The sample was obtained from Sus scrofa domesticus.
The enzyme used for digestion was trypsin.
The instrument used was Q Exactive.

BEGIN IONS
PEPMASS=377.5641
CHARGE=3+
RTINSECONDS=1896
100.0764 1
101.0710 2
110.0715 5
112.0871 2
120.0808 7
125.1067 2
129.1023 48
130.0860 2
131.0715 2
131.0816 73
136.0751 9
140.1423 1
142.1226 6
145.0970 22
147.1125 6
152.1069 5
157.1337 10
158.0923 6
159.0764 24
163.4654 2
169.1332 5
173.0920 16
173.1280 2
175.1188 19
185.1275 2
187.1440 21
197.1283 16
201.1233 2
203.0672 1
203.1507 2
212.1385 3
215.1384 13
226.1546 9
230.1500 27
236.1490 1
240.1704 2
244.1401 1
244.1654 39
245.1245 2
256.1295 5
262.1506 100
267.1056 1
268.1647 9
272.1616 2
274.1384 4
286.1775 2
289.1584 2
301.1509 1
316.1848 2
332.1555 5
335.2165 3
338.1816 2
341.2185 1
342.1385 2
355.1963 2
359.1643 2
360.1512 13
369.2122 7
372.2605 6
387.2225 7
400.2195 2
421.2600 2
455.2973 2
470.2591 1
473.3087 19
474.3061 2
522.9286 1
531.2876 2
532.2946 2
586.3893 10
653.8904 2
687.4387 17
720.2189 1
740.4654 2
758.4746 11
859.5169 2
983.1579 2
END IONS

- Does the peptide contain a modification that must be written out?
  Negative.

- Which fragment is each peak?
  y1 +K: 147.1125
y2 +P: 244.1654
y3 +K: 372.2605
y4 +T: 473.3087
y5 +I: 586.3893
y6 +T: 687.4387
y7 +A: 758.4746
y8 +T: 859.5169
b2 +SA: 159.0764
b3 +L: 272.1616
y1-H2O: 129.1023
y1-NH3: 130.0860
y2-H2O: 226.1546
y4-H2O: 455.2973
y6-H2O++: 335.2165
y7-H2O: 740.4654
y8-H2O++: 421.2600
b4-H2O: 355.1963
a2: 131.0816
int(TAT-H2O): 256.1295
int(ALT-H2O): 268.1647
int(TAT): 274.1384
int(ALT): 286.1775
int(TIT): 316.1848
int(LTAT): 387.2225

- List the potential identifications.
  SALTATITKPK - 99%

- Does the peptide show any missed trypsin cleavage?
  The peptide contains none.

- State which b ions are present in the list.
  b2 and b3.

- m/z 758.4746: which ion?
  m/z 758.4746 is labelled y7, which refers to the last 7 residues (ATITKPK), charge 1+.